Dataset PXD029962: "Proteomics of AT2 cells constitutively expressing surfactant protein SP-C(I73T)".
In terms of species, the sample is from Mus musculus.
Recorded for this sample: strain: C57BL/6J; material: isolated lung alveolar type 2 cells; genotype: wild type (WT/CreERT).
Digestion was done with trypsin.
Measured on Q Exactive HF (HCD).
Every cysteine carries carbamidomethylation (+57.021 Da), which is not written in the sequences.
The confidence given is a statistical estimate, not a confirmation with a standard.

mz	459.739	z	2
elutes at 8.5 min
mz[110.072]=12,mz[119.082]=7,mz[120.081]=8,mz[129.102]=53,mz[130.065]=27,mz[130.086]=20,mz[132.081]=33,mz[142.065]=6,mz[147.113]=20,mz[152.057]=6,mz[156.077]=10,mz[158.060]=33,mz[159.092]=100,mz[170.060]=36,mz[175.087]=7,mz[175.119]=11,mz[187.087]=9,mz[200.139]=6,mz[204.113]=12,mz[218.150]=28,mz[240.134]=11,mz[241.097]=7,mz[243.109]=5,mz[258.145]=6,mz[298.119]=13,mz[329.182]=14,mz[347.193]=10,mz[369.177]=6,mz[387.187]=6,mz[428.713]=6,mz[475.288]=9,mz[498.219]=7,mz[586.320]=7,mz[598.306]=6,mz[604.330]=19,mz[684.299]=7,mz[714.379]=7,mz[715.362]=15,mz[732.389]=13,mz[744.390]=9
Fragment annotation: y1-H2O 129.10; y1-NH3 130.09; y1 147.11; imm. W 159.09; y2-H2O 200.14; y2 218.15; int(EK-H2O) 240.13; int(EK) 258.15; b2-NH3 298.12; y3-H2O 329.18; y3 347.19; int(EKE-H2O) 369.18; int(EKE) 387.19; y4 475.29; y5-H2O 586.32; y5 604.33; b5-NH3 684.30; y6-H2O 714.38; y6-NH3 715.36; y6 732.39
Proposed sequence: WQEKEAK (confident)
Modified residues: none | Bond coverage: 6 of 6 | From protein: Indolethylamine N-methyltransferase (Inmt, P40936) | Protein positions: 125-131 | Species: Mus musculus | Observed mass: 917.463 Da